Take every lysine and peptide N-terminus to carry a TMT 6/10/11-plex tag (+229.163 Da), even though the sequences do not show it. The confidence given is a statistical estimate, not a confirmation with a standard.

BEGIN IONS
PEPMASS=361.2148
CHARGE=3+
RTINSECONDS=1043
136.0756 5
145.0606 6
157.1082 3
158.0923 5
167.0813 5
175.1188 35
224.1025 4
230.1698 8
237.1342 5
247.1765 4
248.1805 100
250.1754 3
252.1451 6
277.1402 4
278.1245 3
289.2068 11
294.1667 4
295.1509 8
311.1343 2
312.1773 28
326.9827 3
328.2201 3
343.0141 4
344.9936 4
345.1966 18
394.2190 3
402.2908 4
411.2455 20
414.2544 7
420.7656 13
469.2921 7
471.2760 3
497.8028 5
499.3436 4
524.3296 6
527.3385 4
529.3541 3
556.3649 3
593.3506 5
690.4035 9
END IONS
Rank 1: SGPSIVHR
Confidence in the match: high, 99%
Lower-ranked matches: nothing close
Monoisotopic mass: 1080.6243 Da
Cleavage: one end was not made by the enzyme
Interpreted peaks: 175.1188 y1; 312.1773 y2; 411.2455 y3; 289.2068 a1; 690.4035 y6-H2O; 230.1698 whole tag; 295.1509 y2-NH3; 524.3296 y4; 158.0923 y1-NH3; 593.3506 y5-H2O; 294.1667 y2-H2O; 471.2760 b3; 157.1082 y1-H2O; 394.2190 y3-NH3

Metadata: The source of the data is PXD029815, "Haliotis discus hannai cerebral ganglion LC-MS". The sample was obtained from Haliotis discus hannai. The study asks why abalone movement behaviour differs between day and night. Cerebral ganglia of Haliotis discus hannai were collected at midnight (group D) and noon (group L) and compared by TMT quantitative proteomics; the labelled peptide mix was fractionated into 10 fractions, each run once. Sample details: run type: fraction series; material: cerebral ganglion; time of day: 00:00 (group D) and 12:00 (group L) mixed in TMT set. The digesting enzyme was trypsin. Setup: LTQ FT, HCD.